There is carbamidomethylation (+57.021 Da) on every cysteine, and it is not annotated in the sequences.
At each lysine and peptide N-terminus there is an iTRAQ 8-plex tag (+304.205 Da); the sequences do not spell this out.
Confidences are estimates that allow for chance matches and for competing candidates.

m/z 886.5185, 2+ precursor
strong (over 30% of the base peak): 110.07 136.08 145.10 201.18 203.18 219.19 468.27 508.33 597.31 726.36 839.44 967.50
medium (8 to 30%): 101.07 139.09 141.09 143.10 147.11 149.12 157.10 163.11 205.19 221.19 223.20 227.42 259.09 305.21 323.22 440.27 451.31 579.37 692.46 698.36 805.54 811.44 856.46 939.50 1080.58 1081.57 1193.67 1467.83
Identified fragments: immonium Q (101.07); immonium Y (136.08); whole tag (305.21); a1 (440.27); y1 (451.31); b1 (468.27); y2 (508.33); y3 (579.37); b2 (597.31); y4 (692.46); a3 (698.36); b3 (726.36); y5 (805.54); a4 (811.44); b4 (839.44); a5 (939.50); b5 (967.50); b6 (1080.58); b7 (1193.67)
Interpretation: YEELQILAGK, probability 99%
Theoretical neutral mass: 1771.0341 Da | Backbone bonds with an ion: 9 of 9 | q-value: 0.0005 | Observed mass: 1771.022 Da

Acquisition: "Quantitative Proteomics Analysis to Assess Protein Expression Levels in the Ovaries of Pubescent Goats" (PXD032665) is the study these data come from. Source species: Capra hircus. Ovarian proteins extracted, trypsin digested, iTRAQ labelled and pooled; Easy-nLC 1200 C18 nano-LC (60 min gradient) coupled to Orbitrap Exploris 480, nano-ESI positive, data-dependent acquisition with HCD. Digestion protease: trypsin.